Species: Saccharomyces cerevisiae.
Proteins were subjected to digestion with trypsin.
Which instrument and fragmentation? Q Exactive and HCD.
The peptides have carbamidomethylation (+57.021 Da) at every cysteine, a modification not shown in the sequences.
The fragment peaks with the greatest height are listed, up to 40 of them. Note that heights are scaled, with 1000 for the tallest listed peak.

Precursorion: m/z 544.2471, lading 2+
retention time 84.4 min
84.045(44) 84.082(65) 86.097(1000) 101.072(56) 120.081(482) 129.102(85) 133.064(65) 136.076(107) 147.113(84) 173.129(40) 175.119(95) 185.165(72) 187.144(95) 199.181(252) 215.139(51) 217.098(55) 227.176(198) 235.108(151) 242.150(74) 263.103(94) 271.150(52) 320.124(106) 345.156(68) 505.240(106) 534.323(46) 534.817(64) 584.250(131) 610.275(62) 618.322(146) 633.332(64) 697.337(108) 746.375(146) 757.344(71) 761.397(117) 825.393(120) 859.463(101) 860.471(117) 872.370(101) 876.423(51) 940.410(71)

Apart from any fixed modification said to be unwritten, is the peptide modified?
Yes, oxidation on M7.

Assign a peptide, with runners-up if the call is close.
1. FDGALFM(+15.99)DR [0.99]

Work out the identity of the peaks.
86.10	L/I immonium
120.08	F immonium
175.12	y1
235.11	a2
242.15	internal GAL
263.10	b2
320.12	b3
584.25	y4
633.33	y5-64
697.34	y5
761.40	y7-64
825.39	y7
876.42	y8-64

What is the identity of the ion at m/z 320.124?
mz=320.124; ion=b3; description=the first 3 residues (FDG), charge 1+